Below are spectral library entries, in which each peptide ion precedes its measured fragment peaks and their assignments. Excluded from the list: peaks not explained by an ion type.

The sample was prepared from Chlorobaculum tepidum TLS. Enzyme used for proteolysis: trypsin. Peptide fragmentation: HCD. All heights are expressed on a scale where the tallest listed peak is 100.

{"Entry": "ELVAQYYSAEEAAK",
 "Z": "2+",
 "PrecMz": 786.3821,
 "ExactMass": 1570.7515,
 "data": [[200.103, 23.3, "int(AQ)"], [215.139, 100.0, "a2"], [218.149, 7.0, "y2"], [225.123, 10.4, "b2-H2O"], [243.133, 74.9, "b2"], [289.187, 12.5, "y3"], [299.171, 19.5, "int(VAQ)"], [324.191, 29.0, "b3-H2O"], [330.130, 13.4, "int(AEE)"], [342.202, 16.1, "b3"], [418.229, 16.2, "y4"], [451.179, 8.8, "int(YSAE)"], [547.272, 9.2, "y5"], [618.307, 12.2, "y6"], [705.341, 32.1, "y7"], [868.405, 31.9, "y8"], [1031.469, 38.6, "y9"], [1142.497, 12.1, "y10-NH3"], [1230.560, 20.3, "y11"], [1231.560, 22.1, "y11 13C"]]}
Certainty: 99%

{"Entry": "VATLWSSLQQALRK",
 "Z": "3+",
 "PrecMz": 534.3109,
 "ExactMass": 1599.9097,
 "data": [[187.144, 62.2, "int(TL-CO)"], [197.128, 7.0, "int(TL-H2O)"], [201.123, 10.9, "int(SL)"], [215.139, 20.8, "int(TL)"], [242.150, 5.9, "int(LQ)"], [246.123, 6.6, "int(WS-CO)"], [254.150, 36.5, "b3-H2O"], [272.160, 29.6, "b3"], [272.175, 7.4, "int(LW-CO)"], [274.118, 5.6, "int(WS)"], [300.172, 5.1, "int(LW)"], [303.214, 14.3, "y2"], [367.233, 5.5, "b4-H2O"], [416.298, 9.5, "y3"], [428.771, 5.4, "y7++"], [472.287, 9.8, "y8++"], [487.335, 23.2, "y4"], [515.804, 32.5, "y9++"], [598.366, 7.9, "y5-NH3"], [600.330, 25.4, "y10-NH3++"], [608.844, 98.4, "y10++"], [615.394, 41.4, "y5"], [665.385, 24.5, "y11++"], [715.909, 48.9, "y12++"], [726.426, 13.7, "y6-NH3"], [742.424, 11.1, "y13-H2O++"], [743.451, 53.0, "y6"], [751.428, 27.7, "y13++"], [856.532, 13.6, "y7"], [926.542, 8.9, "y8-NH3"], [943.567, 56.5, "y8"], [1030.600, 100.0, "y9"], [1216.678, 48.3, "y10"]]}
Certainty: 99%

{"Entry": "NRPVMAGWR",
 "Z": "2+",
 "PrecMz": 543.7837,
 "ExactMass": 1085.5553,
 "data": [[254.125, 45.5, "b2-NH3"], [271.151, 28.1, "b2"], [344.172, 4.7, "y2-NH3"], [408.712, 10.2, "y7++"], [467.274, 5.3, "b4"], [478.249, 4.8, "y8-NH3++"], [535.272, 38.5, "p-NH3++"], [620.297, 16.8, "y5"], [669.349, 7.5, "b6"], [719.366, 6.3, "y6"], [726.372, 22.0, "b7"], [816.419, 100.0, "y7"], [884.456, 16.1, "a8"], [912.449, 8.4, "b8"]]}
Certainty: 99%